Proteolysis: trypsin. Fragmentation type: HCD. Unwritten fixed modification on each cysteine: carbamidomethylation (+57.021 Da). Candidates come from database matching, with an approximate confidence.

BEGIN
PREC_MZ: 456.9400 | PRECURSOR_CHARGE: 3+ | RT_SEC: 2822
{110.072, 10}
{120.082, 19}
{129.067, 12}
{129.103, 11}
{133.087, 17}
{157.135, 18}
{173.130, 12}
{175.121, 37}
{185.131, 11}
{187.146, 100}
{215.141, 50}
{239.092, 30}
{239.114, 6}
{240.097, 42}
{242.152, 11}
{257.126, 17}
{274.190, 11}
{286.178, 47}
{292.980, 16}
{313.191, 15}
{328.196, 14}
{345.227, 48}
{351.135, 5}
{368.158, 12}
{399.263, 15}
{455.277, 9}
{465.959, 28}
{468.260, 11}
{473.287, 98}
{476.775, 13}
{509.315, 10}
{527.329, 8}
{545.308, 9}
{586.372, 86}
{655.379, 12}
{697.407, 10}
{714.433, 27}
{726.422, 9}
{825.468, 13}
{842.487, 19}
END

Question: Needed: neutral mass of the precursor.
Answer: 1367.798 Da, the result of (m/z minus 1.00728) times 3.

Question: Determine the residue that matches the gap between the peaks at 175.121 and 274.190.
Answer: Between the peaks lies a gap of 99.069, matching valine (V), for which the residue mass is 99.068.

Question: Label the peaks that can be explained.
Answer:
ion	m/z
a2	187.146
y4	473.287
y5	586.372
b2	215.141
y3	345.227
b3	286.178
y1	175.121
y6	714.433
y7	842.487
LA-CO internal	157.135
QQ internal	257.126
ALQ internal	313.191
b4	399.263
y7-NH3	825.468
b6	655.379
LQ internal	242.152
LA internal	185.131
y2	274.190
b5-H2O	509.315
y6-NH3	697.407
y4-H2O	455.277

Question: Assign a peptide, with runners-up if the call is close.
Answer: TLALQQQLQAVR, 99%